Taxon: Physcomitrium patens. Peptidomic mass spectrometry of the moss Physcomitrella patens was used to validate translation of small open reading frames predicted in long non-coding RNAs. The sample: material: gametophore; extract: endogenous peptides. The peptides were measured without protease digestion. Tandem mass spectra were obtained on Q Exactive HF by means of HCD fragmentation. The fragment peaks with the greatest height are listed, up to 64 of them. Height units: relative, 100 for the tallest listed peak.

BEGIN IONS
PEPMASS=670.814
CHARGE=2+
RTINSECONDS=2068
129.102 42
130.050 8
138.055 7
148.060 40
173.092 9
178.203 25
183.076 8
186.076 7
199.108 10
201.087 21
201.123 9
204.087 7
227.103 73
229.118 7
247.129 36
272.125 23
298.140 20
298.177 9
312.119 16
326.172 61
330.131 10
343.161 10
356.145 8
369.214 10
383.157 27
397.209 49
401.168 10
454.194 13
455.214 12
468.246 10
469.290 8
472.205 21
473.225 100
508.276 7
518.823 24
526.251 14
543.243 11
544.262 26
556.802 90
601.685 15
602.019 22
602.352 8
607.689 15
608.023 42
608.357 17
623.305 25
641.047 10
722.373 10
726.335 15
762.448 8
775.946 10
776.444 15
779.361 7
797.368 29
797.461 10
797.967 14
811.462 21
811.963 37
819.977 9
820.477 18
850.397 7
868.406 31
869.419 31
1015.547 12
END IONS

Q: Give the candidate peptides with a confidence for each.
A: EAEAAPEVAPEVE (0.99)

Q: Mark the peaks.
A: y1-H2O+ 130.050, y1+ 148.060, a2+ 173.092, b2-H2O+ 183.076, b2+ 201.087, y2-H2O+ 229.118, y2+ 247.129, AEA internal 272.125, APE internal 298.140, b3-H2O+ 312.119, PEV internal 326.172, b3+ 330.131, AEAA internal 343.161, b4-H2O+ 383.157, APEV internal 397.209, b4+ 401.168, b5-H2O+ 454.194, y4-H2O+ 455.214, b5+ 472.205, y4+ 473.225, y5-H2O+ 526.251, y5+ 544.262, PEVAPE internal 623.305, b8-H2O+ 779.361, b8+ 797.368, b9-H2O+ 850.397, b9+ 868.406, y8+ 869.419

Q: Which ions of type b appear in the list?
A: b2, b3, b4, b5, b8 and b9.

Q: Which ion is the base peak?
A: Identity of m/z 473.225: y4+ - the last 4 residues (PEVE), charge 1+.